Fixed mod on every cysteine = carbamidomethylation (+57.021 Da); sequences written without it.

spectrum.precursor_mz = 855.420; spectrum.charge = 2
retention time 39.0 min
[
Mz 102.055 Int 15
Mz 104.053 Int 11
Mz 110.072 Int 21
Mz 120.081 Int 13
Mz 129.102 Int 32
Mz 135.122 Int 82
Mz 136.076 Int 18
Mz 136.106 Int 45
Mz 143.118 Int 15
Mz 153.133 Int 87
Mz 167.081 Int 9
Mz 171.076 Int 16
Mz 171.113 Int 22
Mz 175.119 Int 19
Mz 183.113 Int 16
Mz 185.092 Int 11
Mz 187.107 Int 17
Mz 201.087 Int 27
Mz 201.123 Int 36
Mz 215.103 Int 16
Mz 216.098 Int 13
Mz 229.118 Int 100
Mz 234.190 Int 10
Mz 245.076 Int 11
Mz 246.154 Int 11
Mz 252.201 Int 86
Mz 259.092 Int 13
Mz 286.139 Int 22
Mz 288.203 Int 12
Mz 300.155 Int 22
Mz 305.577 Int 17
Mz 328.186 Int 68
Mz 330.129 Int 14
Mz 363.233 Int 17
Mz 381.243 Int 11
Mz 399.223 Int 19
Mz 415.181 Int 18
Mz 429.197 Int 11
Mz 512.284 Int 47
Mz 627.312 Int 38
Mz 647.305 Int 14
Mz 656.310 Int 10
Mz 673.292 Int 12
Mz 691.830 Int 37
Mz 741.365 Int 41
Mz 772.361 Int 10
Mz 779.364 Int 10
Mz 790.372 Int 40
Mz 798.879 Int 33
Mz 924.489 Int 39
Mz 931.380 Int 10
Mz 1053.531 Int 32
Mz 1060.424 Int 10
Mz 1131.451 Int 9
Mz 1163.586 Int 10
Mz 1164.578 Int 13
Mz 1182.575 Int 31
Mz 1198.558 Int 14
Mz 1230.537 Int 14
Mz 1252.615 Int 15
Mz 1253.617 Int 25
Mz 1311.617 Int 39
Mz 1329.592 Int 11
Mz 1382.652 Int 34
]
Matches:
  IDVAEEEK(+6.02)YDMEVK(+6.02) (high)
Modified residues: a heavy SILAC label on K8 and a heavy SILAC label on K14
Theoretical neutral mass: 1708.8268 Da
Explained intensity: 80%
Backbone bonds with an ion: 13 of 13
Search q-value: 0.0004
Measured neutral mass: 1708.825 Da
Residues the ladder does not order: none
Labelled peaks: 102.055 immonium E, 104.053 immonium M, 135.122 y1-H2O, 136.076 immonium Y, 136.106 y1-NH3, 143.118 int(VA-CO), 153.133 y1, 171.113 int(VA), 187.107 int(DV-CO), 201.087 int(AE), 201.123 a2, 215.103 int(DV), 229.118 b2, 234.190 y2-H2O, 252.201 y2, 259.092 int(EE), 286.139 int(DVA), 300.155 int(VAE), 328.186 b3, 330.129 int(AEE), 363.233 y3-H2O, 381.243 y3, 399.223 b4, 415.181 int(DVAE), 429.197 int(VAEE), 512.284 y4, 627.312 y5, 647.305 y10-H2O^2, 656.310 y10^2, 691.830 y11^2, 741.365 y12^2, 772.361 y6-H2O, 779.364 b13^2, 790.372 y6, 798.879 y13^2, 924.489 y7, 1053.531 y8, 1182.575 y9, 1198.558 b10, 1311.617 y10, 1329.592 b11, 1382.652 y11

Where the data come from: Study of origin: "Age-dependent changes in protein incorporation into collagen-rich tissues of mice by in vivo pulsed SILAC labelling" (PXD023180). Organism of origin: Mus musculus. Male mice were fed a heavy-lysine SILAC diet for 3-week pulses at different ages (weaning to 7 weeks, with or without a 3-week light chase; 12–15 weeks; 42–45 weeks). The study measured new protein incorporation into cartilage, bone, skin and plasma to follow proteome turnover during skeletal growth and ageing. Recorded for this sample: treatment: pulsed SILAC heavy lysine diet. Protease: trypsin. Fragmentation method: HCD.